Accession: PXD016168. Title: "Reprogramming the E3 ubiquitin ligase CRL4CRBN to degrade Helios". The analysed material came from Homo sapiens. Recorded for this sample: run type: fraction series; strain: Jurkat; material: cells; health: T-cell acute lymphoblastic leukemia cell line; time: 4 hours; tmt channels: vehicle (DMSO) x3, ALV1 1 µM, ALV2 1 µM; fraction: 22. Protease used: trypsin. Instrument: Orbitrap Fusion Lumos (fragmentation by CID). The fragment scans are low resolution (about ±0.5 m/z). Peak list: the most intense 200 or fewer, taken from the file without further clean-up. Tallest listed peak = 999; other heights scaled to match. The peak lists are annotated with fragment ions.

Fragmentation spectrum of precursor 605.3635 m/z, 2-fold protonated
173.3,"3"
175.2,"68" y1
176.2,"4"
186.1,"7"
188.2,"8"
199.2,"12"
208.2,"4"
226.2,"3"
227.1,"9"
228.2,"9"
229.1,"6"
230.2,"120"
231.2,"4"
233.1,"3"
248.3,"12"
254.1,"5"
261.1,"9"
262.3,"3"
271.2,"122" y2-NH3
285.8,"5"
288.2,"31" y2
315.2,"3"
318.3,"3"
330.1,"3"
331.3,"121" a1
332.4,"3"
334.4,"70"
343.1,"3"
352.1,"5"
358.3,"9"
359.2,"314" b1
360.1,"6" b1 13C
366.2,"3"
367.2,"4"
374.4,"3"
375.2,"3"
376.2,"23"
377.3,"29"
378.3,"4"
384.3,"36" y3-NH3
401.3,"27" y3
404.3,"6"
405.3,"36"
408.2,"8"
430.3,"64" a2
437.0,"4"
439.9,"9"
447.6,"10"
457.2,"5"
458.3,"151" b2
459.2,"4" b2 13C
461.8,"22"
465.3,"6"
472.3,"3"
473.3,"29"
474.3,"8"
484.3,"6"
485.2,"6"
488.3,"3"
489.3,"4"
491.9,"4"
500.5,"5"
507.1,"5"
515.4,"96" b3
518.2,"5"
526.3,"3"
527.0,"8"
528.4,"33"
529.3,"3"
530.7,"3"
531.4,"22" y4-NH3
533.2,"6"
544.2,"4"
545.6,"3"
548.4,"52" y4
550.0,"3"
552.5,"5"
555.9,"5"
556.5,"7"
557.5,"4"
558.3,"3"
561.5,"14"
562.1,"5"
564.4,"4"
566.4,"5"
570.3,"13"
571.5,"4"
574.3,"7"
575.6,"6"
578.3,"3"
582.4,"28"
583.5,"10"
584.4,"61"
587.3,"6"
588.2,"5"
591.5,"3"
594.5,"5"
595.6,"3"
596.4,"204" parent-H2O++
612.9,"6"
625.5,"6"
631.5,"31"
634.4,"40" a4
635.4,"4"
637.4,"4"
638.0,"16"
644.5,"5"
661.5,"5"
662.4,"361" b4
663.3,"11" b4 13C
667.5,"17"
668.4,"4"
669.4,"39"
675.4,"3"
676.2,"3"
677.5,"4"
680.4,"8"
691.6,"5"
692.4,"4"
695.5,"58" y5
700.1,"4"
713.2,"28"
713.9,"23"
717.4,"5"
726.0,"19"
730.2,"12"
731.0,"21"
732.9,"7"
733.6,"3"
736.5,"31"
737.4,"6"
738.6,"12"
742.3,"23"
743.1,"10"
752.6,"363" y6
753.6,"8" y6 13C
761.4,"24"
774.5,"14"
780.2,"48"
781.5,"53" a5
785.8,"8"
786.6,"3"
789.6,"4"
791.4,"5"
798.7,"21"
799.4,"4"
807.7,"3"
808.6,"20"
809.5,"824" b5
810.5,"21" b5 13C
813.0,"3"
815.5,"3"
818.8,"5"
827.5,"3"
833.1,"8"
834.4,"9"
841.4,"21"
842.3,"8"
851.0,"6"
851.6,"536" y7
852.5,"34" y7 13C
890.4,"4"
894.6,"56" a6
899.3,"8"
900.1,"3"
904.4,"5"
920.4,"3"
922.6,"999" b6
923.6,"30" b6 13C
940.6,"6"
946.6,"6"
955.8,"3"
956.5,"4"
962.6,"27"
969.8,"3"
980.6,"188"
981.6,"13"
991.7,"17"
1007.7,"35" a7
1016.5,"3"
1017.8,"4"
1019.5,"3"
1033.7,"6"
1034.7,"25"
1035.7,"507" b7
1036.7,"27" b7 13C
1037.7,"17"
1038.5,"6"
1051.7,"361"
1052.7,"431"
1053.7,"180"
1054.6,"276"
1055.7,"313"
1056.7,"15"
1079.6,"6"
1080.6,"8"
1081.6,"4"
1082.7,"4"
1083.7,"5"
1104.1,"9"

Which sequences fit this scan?
#1 [+229.1629]-EVGFFIIR 0.99

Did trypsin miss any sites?
None present.

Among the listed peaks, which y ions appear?
y1, y2, y3, y4, y5, y6 and y7.

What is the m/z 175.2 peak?
Ion y1 is the peak at m/z 175.2: the last residue (R), charge 1+.